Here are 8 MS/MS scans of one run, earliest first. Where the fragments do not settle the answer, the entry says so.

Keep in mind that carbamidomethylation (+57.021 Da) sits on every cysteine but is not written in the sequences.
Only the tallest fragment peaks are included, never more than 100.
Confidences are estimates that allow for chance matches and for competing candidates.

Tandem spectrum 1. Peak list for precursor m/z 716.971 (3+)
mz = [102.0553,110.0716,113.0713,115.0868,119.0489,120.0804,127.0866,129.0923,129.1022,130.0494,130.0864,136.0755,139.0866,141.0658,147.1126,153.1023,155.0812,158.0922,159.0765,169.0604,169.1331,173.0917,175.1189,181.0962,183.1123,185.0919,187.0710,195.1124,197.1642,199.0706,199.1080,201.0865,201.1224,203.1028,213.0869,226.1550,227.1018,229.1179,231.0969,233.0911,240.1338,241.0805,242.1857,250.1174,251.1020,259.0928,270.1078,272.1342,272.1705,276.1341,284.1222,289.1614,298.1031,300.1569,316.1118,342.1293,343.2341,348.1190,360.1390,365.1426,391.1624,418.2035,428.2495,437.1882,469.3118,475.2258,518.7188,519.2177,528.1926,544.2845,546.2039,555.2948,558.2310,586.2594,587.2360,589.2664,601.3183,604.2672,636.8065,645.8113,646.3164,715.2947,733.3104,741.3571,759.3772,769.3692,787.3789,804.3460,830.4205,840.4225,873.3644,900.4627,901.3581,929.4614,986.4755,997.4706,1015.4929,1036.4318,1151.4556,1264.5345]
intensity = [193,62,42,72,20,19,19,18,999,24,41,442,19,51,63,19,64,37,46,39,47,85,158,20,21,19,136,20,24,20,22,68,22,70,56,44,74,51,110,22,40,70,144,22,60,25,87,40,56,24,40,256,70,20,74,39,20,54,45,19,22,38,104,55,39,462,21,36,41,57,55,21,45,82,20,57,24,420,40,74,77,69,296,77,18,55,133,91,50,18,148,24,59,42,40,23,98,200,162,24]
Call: LKTEEGEIDYS[Phospho]AEEGENR - very strong, 99%
Modified residues: phosphorylation on S11 | Bond coverage: 13 of 17 | Taxon: Homo sapiens
Explained peaks: immonium E 102.0553 | immonium Y 136.0755 | y1-NH3 158.0922 | int EG-CO 159.0765 | int EG-H2O 169.0604 | int AE-CO 173.0917 | y1 175.1189 | int EG 187.0710 | int AE 201.0865 | int ID-CO 201.1224 | int TE-CO 203.1028 | int TE-H2O 213.0869 | int ID 229.1179 | int TE 231.0969 | int EE-H2O 241.0805 | b2 242.1857 | int EE 259.0928 | y2-NH3 272.1342 | y2 289.1614 | int EEG-H2O 298.1031 | int GEI 300.1569 | int EEG 316.1118 | int TEE-H2O 342.1293 | b3 343.2341 | int TEE 360.1390 | y3 418.2035 | y8-H3PO4²⁺ 437.1882 | y4 475.2258 | y9-H3PO4²⁺ 518.7188 | y5-H2O 586.2594 | y5-NH3 587.2360 | b5 601.3183 | y5 604.2672 | y6-H2O 715.2947 | y6 733.3104 | b7-H2O 769.3692 | b7 787.3789 | y7 804.3460 | y8-H3PO4 873.3644 | b8 900.4627 | b9 1015.4929 | y9-H3PO4 1036.4318 | y10-H3PO4 1151.4556 | y11-H3PO4 1264.5345

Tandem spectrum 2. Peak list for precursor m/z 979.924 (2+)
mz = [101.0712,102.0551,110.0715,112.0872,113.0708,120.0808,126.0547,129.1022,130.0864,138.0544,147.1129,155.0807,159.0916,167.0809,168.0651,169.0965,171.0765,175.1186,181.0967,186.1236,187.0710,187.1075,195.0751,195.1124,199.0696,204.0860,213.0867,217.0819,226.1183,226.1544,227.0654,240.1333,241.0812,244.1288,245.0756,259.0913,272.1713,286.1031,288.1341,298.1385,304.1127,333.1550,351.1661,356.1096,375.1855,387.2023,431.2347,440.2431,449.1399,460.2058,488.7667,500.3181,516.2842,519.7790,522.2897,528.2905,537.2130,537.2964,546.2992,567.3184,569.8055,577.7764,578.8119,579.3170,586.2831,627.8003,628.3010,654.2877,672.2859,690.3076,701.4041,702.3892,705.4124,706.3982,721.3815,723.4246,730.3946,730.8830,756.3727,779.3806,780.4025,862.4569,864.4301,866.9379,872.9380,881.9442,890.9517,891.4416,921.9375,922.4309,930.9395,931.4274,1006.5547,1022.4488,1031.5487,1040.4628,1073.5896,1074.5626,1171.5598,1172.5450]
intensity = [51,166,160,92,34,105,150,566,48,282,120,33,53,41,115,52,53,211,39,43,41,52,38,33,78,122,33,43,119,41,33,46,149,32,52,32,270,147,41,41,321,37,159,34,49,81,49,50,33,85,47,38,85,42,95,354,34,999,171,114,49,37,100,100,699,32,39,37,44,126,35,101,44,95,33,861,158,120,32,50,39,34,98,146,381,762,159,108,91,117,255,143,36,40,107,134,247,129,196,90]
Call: STDVGFT[Phospho]PPSS[Phospho]PPTRPR - strong, 90%; else STDVGFT[Phospho]PPS[Phospho]SPPTRPR - very weak, 10%
The doubt is over which residue is modified.
Modified residues: phosphorylation on T7 and phosphorylation on S11 | Bond coverage: 6 of 16 | Taxon: Homo sapiens
Explained peaks for the first candidate: immonium R-NH3 112.0872 | immonium F 120.0808 | b2-H2O 171.0765 | y1 175.1186 | y2 272.1713 | b3-H2O 286.1031 | b3 304.1127 | y8-H3PO4²⁺ 440.2431 | int PPSS[Phospho] 449.1399 | b5 460.2058 | y9-H3PO4²⁺ 488.7667 | y10-H3PO4²⁺ 537.2964 | y10²⁺ 586.2831 | y11-H3PO4²⁺ 627.8003 | y11-H3PO4²⁺ iso1 628.3010 | b7-H3PO4 690.3076 | y6-H2O 705.4124 | y6-NH3 706.3982 | y6 723.4246 | y14-H3PO4²⁺ 779.3806 | p-H3PO4²⁺ 930.9395 | y10-H3PO4 1073.5896 | y10 1171.5598

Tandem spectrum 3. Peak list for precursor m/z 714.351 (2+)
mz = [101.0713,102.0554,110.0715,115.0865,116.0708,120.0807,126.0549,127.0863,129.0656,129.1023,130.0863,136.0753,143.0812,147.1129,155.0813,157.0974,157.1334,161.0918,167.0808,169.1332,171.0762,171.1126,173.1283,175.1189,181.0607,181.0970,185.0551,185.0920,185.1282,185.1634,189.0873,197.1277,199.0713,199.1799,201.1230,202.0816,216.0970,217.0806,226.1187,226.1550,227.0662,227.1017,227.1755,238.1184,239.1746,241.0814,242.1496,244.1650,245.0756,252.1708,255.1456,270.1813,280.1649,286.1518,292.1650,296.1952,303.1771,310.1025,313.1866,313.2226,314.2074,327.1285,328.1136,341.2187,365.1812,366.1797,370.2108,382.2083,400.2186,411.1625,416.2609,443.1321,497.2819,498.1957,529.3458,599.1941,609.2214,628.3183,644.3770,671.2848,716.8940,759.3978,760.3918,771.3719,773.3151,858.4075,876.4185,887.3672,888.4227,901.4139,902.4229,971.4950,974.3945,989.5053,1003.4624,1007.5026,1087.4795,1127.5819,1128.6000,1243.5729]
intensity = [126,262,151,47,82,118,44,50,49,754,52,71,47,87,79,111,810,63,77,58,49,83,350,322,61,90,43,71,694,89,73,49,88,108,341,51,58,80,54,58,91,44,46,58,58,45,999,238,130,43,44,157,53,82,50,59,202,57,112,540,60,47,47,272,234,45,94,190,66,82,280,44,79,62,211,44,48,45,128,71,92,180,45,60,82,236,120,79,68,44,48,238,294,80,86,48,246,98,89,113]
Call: ALGVISNFQSS[Phospho]PK - very strong, 98%
Modified residues: phosphorylation on S11 | Bond coverage: 10 of 12 | Taxon: Homo sapiens
Explained peaks: immonium Q 101.0713 | immonium F 120.0807 | y1-H2O 129.1023 | y1-NH3 130.0863 | y1 147.1129 | a2 157.1334 | b2 185.1282 | y2-H2O 226.1550 | b3 242.1496 | y2 244.1650 | int LGV 270.1813 | y3-H3PO4 313.1866 | a4 313.2226 | b4 341.2187 | y4-H3PO4 400.2186 | y3 411.1625 | y4 498.1957 | y5-NH3 609.2214 | y6 773.3151 | y8-H3PO4 876.4185 | y7 887.3672 | y8 974.3945 | y9-H3PO4 989.5053 | y9 1087.4795 | y11 1243.5729

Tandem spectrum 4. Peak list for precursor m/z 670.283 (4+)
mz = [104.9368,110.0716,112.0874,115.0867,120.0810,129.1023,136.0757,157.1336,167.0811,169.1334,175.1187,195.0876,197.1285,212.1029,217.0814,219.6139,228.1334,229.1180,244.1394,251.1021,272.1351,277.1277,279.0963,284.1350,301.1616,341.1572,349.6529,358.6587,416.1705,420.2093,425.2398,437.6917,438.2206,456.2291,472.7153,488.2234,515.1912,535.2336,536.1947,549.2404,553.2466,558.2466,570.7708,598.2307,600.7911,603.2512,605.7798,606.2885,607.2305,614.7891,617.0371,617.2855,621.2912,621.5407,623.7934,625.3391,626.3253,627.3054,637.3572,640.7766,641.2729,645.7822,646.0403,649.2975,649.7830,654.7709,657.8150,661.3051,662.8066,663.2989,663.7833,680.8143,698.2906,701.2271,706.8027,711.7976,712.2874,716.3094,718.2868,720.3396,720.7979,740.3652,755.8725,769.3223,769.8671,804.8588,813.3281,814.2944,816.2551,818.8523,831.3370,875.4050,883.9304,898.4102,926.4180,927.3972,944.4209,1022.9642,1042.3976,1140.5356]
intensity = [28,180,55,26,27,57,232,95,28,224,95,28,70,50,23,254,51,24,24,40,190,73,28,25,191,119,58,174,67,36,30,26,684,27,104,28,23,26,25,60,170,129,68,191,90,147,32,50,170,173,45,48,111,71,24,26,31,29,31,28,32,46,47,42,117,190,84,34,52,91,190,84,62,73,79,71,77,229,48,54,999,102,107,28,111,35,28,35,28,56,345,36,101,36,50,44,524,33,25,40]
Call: RDS[Phospho]FDDRGPSLNPVLDYDHGS[Phospho]R - very strong, 99%
Modified residues: phosphorylation on S3 and phosphorylation on S21 | Bond coverage: 13 of 21 | Taxon: Homo sapiens
Explained peaks: immonium H 110.0716 | immonium R-NH3 112.0874 | immonium F 120.0810 | immonium Y 136.0757 | int PV-CO 169.1334 | y1 175.1187 | int HG 195.0876 | int PV 197.1285 | int NP 212.1029 | y4-H3PO4²⁺ 219.6139 | int LN 228.1334 | int LD 229.1180 | a2 244.1394 | int DY-CO 251.1021 | b2 272.1351 | y5-H3PO4²⁺ 277.1277 | int DY 279.0963 | y3-H3PO4 301.1616 | b3-H3PO4 341.1572 | y6-H3PO4²⁺ 358.6587 | y7-H3PO4²⁺ 416.1705 | int PVLD 425.2398 | b7-H3PO4²⁺ 437.6917 | y4-H3PO4 438.2206 | y8-H3PO4²⁺ 472.7153 | b4-H3PO4 488.2234 | b8²⁺ 515.1912 | y4 536.1947 | y5-H3PO4 553.2466 | b10-H3PO4²⁺ 558.2466 | y10-H3PO4²⁺ 570.7708 | b10-H2O²⁺ 598.2307 | b5-H3PO4 603.2512 | b10²⁺ 607.2305 | b11-H3PO4²⁺ 614.7891 | p-H3PO4⁴⁺ 645.7822 | b11-H2O²⁺ 654.7709 | b11²⁺ 663.7833 | b5 701.2271 | b12-H2O²⁺ 711.7976 | b12-NH3²⁺ 712.2874 | y6-H3PO4 716.3094 | b6-H3PO4 718.2868 | b13-H3PO4²⁺ 720.3396 | b12²⁺ 720.7979 | b13²⁺ 769.3223 | b14-H3PO4²⁺ 769.8671 | y6 814.2944 | b6 816.2551 | b14²⁺ 818.8523 | y7-H3PO4 831.3370 | b15²⁺ 875.4050 | b16-H3PO4²⁺ 883.9304 | y8-H3PO4 944.4209 | b18-H3PO4²⁺ 1022.9642 | y8 1042.3976 | y10-H3PO4 1140.5356

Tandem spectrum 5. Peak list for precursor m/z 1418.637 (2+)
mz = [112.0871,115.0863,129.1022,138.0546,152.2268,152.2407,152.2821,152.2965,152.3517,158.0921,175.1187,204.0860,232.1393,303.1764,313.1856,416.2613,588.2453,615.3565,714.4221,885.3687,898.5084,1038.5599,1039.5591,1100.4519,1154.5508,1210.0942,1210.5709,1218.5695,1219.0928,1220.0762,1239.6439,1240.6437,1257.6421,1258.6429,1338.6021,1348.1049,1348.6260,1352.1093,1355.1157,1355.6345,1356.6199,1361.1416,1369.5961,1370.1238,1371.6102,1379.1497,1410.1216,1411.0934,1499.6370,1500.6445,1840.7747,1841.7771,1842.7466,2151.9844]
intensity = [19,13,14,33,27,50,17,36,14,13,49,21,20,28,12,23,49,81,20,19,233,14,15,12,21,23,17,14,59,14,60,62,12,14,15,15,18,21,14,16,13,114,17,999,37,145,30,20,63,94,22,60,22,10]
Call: [Acetyl]-MEERPAETNANVDNSAS[Phospho]PSVAQLAGR - strong, 90%; else [Acetyl]-MEERPAETNANVDNS[Phospho]ASPSVAQLAGR - very weak, 5%
The doubt is over which residue is modified.
Modified residues: acetylation on the N-terminus and phosphorylation on S17 | Bond coverage: 12 of 25 | Taxon: Homo sapiens
Explained peaks for the first candidate: immonium R-NH3 112.0871 | y1-NH3 158.0921 | y1 175.1187 | y2 232.1393 | y3 303.1764 | int AQL 313.1856 | y4 416.2613 | b4 588.2453 | y6 615.3565 | y7 714.4221 | b7 885.3687 | y9 898.5084 | y11-H3PO4 1038.5599 | y11-H3PO4 iso1 1039.5591 | b9 1100.4519 | b23-H3PO4²⁺ 1218.5695 | y13-H3PO4 1239.6439 | y13-H3PO4 iso1 1240.6437 | p-NH3²⁺ 1410.1216 | b13 1499.6370 | b13 iso1 1500.6445 | b17-H3PO4 1840.7747 | y21 2151.9844

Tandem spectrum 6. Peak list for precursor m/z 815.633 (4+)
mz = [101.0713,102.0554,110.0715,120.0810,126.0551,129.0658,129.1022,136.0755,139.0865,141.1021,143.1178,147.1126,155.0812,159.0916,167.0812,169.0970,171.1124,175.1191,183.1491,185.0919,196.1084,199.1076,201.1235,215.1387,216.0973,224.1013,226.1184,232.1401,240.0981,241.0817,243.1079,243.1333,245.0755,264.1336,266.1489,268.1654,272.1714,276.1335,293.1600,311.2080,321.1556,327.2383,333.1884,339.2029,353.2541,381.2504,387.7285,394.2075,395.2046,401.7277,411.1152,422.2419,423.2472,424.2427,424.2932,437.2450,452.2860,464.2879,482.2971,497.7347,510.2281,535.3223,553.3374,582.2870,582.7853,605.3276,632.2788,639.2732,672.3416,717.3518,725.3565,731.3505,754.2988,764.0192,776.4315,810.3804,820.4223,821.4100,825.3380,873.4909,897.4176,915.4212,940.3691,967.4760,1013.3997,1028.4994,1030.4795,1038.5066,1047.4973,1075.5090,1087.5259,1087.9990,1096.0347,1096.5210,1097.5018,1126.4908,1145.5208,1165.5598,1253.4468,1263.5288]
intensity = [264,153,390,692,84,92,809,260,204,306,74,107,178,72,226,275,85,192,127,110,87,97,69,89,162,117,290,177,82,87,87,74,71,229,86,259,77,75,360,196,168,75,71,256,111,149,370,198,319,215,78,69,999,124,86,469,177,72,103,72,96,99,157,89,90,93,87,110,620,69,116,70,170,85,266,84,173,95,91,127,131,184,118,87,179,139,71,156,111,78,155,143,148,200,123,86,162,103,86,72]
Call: APGLITPGS[Phospho]PPPAQQNQYVHISSS[Phospho]PQNTGR - weak, 55%; else APGLITPGS[Phospho]PPPAQQNQYVHIS[Phospho]SSPQNTGR - very weak, 15%; else APGLITPGS[Phospho]PPPAQQNQYVHISS[Phospho]SPQNTGR - very weak, 15%
The doubt is over which residue is modified.
Taxon: Homo sapiens
Explained peaks for the first candidate: immonium Q 101.0713 | immonium H 110.0715 | immonium Y 136.0755 | a2 141.1021 | b2 169.0970 | y1 175.1191 | b3 226.1184 | y2 232.1401 | int PPA 266.1489 | int PGL 268.1654 | a4 311.2080 | y3 333.1884 | b4 339.2029 | int PGLI 381.2504 | int PPAQ 394.2075 | a5 424.2932 | b5 452.2860 | int PGLIT 482.2971 | b6-H2O 535.3223 | b6 553.3374 | y11²⁺ 632.2788 | y6 672.3416 | b9-H3PO4 776.4315 | b10-H3PO4 873.4909 | y9-H3PO4 915.4212 | y9 1013.3997 | y10-H3PO4 1028.4994 | y19-H3PO4²⁺ 1047.4973 | y20-H3PO4²⁺ 1096.0347 | y10 1126.4908 | b12 1165.5598

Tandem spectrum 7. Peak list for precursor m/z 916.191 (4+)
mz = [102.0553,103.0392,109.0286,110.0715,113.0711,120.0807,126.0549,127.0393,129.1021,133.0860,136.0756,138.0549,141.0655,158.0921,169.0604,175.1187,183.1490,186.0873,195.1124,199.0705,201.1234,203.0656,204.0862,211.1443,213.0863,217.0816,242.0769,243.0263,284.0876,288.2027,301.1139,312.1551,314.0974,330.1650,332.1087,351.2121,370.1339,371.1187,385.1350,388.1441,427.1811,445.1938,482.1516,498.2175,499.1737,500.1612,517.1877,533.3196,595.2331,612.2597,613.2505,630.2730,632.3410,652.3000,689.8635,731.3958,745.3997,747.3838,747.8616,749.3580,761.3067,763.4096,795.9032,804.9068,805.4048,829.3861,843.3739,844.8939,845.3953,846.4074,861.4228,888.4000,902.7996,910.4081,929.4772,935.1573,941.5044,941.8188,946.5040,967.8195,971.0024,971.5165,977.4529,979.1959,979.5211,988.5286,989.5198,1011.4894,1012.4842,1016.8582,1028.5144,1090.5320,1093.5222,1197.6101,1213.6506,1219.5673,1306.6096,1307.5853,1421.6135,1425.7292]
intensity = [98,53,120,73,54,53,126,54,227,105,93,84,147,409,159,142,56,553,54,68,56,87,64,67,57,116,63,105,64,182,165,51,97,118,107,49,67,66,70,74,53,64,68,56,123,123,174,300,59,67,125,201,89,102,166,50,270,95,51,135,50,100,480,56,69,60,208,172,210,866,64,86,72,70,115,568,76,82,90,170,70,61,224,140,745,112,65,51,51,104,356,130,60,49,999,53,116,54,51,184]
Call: NADSELMPPPPERGDPPRLS[Phospho]PDPVAGSAVSQELR - strong, 90%
Modified residues: phosphorylation on S20 | Bond coverage: 13 of 33 | Taxon: Homo sapiens
Explained peaks: immonium E 102.0553 | a2 158.0921 | b2-NH3 169.0604 | y1 175.1187 | b2 186.0873 | int PP 195.1124 | int SE-H2O 199.0705 | int DS 203.0656 | int DP 213.0863 | int SE 217.0816 | b3-NH3 284.0876 | y2 288.2027 | b3 301.1139 | int DPV 312.1551 | int DSE-H2O 314.0974 | int SEL 330.1650 | int DSE 332.1087 | int PPR 351.2121 | b4-H2O 370.1339 | b4-NH3 371.1187 | b4 388.1441 | int DSEL 445.1938 | b5-H2O 499.1737 | b5-NH3 500.1612 | b5 517.1877 | b6-H2O 612.2597 | b6-NH3 613.2505 | b6 630.2730 | y5 632.3410 | int PPERGD 652.3000 | y6 731.3958 | b7 761.3067 | b16-H2O²⁺ 843.3739 | y16-NH3²⁺ 844.8939 | y16-NH3²⁺ iso1 845.3953 | y27³⁺ 967.8195 | y19-H3PO4²⁺ 979.5211 | y28³⁺ 1011.4894 | y19²⁺ 1028.5144 | y12 1213.6506 | y14 1425.7292

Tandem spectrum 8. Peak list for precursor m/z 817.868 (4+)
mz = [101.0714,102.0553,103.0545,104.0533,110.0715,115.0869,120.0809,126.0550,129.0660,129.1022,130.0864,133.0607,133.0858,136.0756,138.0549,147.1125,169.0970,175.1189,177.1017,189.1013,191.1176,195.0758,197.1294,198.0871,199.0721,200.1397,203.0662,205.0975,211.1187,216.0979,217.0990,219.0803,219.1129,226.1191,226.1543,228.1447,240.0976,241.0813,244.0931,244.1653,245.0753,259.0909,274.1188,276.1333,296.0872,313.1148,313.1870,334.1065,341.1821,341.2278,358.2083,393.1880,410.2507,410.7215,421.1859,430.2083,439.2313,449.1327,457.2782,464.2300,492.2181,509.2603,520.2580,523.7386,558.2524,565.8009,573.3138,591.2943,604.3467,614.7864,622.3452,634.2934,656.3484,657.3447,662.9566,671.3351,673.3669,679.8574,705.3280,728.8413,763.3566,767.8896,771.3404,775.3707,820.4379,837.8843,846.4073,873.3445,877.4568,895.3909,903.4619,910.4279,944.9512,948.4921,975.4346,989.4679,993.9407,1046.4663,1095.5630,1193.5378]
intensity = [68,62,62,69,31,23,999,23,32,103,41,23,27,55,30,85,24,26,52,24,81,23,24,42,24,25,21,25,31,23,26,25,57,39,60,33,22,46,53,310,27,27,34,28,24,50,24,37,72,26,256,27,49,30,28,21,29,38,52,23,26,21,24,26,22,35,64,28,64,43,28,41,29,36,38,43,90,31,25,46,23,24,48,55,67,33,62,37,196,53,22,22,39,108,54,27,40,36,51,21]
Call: ARLS[Phospho]YSDKNLIDSMDQSAFAGFS[Phospho]FVNPK - strong, 95%
Modified residues: phosphorylation on S4 and phosphorylation on S23 | Bond coverage: 18 of 27 | Taxon: Homo sapiens
Explained peaks: immonium Q 101.0714 | immonium M 104.0533 | immonium F 120.0809 | int AG 129.0660 | y1-H2O 129.1022 | y1-NH3 130.0864 | immonium Y 136.0756 | y1 147.1125 | int GF-CO 177.1017 | int AF-CO 191.1176 | int QS-H2O 198.0871 | int SD 203.0662 | int GF 205.0975 | b2-NH3 211.1187 | int QS 216.0979 | int SM 219.0803 | int AF 219.1129 | y2-H2O 226.1543 | b2 228.1447 | int DQ 244.0931 | y2 244.1653 | int FAG 276.1333 | int DSM 334.1065 | y3-NH3 341.1821 | b3 341.2278 | y3 358.2083 | b4-H3PO4 410.2507 | y7-H3PO4²⁺ 410.7215 | y8-H3PO4²⁺ 439.2313 | int DSMD 449.1327 | y4 457.2782 | b8-H2O²⁺ 492.2181 | b9-H3PO4²⁺ 509.2603 | y9²⁺ 523.7386 | b9²⁺ 558.2524 | b10-H3PO4²⁺ 565.8009 | b5-H3PO4 573.3138 | y5 604.3467 | b10²⁺ 614.7864 | b11-H3PO4²⁺ 622.3452 | b11²⁺ 671.3351 | y6-H3PO4 673.3669 | b12-H3PO4²⁺ 679.8574 | b12²⁺ 728.8413 | b13-H2O²⁺ 763.3566 | y6 771.3404 | b7-H3PO4 775.3707 | y7-H3PO4 820.4379 | b14²⁺ 837.8843 | b15-H3PO4²⁺ 846.4073 | b7 873.3445 | y8-H3PO4 877.4568 | b15²⁺ 895.3909 | b8-H3PO4 903.4619 | b16-H3PO4²⁺ 910.4279 | y9-H3PO4 948.4921 | y8 975.4346 | b18-H3PO4²⁺ 989.4679 | b17-H2O²⁺ 993.9407 | y9 1046.4663 | y10-H3PO4 1095.5630 | y10 1193.5378

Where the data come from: The sample was sourced from Homo sapiens. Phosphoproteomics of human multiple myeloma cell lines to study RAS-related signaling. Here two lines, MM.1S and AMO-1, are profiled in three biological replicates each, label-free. Recorded for this sample: health: multiple myeloma; strain: AMO-1; extract: phosphopeptide enrichment (Fe3+-IMAC). The protease used was trypsin. Acquisition: HCD on Q Exactive Plus.